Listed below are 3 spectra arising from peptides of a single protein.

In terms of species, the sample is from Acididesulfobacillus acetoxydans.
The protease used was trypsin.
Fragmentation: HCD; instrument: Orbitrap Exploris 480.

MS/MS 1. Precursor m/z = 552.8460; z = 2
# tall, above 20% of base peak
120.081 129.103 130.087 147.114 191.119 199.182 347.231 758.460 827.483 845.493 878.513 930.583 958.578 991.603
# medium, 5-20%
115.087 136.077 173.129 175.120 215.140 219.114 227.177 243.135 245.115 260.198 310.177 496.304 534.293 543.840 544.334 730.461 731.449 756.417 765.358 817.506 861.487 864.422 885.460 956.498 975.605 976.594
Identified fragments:
- 147.114: y1
- 260.198: y2
- 347.231: y3
- 731.449: y6
- 878.513: y7
- 991.603: y8
- 496.304: y8(2+)
- 227.177: b2
- 758.460: b6
- 845.493: b7
- 958.578: b8
- 129.103: y1-H2O
- 130.087: y1-NH3
- 861.487: y7-NH3
- 827.483: b7-H2O
- 199.182: a2
- 730.461: a6
- 930.583: a8
- 543.840: p-H2O(2+)
- 544.334: p-NH3(2+)
- 120.081: F immonium
ID: LLFRVESLK
P(correct): 0.99

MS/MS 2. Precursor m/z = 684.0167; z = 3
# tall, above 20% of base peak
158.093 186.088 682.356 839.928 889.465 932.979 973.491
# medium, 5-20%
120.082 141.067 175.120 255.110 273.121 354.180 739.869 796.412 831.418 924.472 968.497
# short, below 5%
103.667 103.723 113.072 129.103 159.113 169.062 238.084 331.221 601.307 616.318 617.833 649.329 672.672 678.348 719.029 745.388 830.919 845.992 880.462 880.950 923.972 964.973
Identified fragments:
- 175.120: y1
- 331.221: y2
- 617.833: y9(2+)
- 682.356: y10(2+)
- 739.869: y11(2+)
- 796.412: y12(2+)
- 839.928: y13(2+)
- 889.465: y14(2+)
- 932.979: y15(2+)
- 968.497: y16(2+)
- 186.088: b2
- 273.121: b3
- 830.919: y13-H2O(2+)
- 831.418: y13-NH3(2+)
- 880.462: y14-H2O(2+)
- 880.950: y14-NH3(2+)
- 923.972: y15-H2O(2+)
- 924.472: y15-NH3(2+)
- 169.062: b2-NH3
- 255.110: b3-H2O
- 354.180: b4-H2O
- 158.093: a2
- 120.082: F immonium
ID: NASVSLDEFLQKEEERR
P(correct): 0.99

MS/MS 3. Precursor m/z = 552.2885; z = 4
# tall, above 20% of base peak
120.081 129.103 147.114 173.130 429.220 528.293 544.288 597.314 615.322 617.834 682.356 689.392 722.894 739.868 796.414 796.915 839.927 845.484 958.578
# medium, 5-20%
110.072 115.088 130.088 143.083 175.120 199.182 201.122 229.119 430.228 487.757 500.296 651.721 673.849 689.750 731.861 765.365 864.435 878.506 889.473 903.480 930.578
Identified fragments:
- 175.120: y1
- 487.757: y7(2+)
- 617.834: y9(2+)
- 682.356: y10(2+)
- 739.868: y11(2+)
- 796.414: y12(2+)
- 839.927: y13(2+)
- 889.473: y14(2+)
- 429.220: b4
- 528.293: b5
- 615.322: b6
- 673.849: y10-NH3(2+)
- 597.314: b6-H2O
- 500.296: a5
- 173.130: internal-SL-CO
- 201.122: internal-SL
- 229.119: internal-LD
- 120.081: F immonium
- 796.915: y12(2+)+i
ID: RNASVSLDEFLQKEEERR
P(correct): 0.99

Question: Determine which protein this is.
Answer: Serine--tRNA ligase (serS, A0A8S0W1T1).

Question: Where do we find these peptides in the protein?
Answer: RNASVSLDEFLQKEEERR (21-38), NASVSLDEFLQKEEERR (22-38), LLFRVESLK (40-48).

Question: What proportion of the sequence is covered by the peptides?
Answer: Out of 421 residues, 27; that is 6%.